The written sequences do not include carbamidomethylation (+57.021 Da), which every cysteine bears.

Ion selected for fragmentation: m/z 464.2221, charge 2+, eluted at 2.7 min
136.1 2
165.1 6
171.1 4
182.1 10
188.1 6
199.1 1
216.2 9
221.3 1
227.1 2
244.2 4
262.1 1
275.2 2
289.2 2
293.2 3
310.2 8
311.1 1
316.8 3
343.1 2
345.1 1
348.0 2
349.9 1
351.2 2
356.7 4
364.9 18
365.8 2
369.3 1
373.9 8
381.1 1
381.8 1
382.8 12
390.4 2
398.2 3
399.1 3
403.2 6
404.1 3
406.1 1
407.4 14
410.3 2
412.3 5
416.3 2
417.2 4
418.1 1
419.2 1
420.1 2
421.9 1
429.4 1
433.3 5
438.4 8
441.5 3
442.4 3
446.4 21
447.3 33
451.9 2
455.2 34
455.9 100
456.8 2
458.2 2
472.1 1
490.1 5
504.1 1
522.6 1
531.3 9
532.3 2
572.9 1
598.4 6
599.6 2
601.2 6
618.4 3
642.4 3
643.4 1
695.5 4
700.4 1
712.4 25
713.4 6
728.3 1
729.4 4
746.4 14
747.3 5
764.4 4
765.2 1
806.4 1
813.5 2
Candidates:
- NTNCKKY 99%
Mods: only the fixed ones | Bond coverage: 6 of 6 | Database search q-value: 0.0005 | From protein: Chymotrypsinogen A (P00766) | Location: 165-171 | Protein's organism: Bos taurus | Cleavage: one end was not made by the enzyme | Residues the ladder does not order: none
Annotated peaks: y1 at 182.1; a2 at 188.1; b2 at 216.2; y2-NH3 at 293.2; y2 at 310.2; y5^2 at 356.7; b6-H2O^2 at 364.9; y6^2 at 407.4; y3 at 438.4; precursor-H2O^2 at 455.2; b4 at 490.1; y4 at 598.4; b5-NH3 at 601.2; b5 at 618.4; y5 at 712.4; y5 13C at 713.4; b6-NH3 at 729.4; b6 at 746.4; b6 13C at 747.3

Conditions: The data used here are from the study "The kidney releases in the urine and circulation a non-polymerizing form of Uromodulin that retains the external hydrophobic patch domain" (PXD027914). The material is from Homo sapiens. Sample conditions: method: Orbitrap Fusion Lumos, chymotrypsin digest, CID. Enzymatic digestion was performed using chymotrypsin. Fragmented using CID. Expect fragment mass errors of up to 0.5 m/z.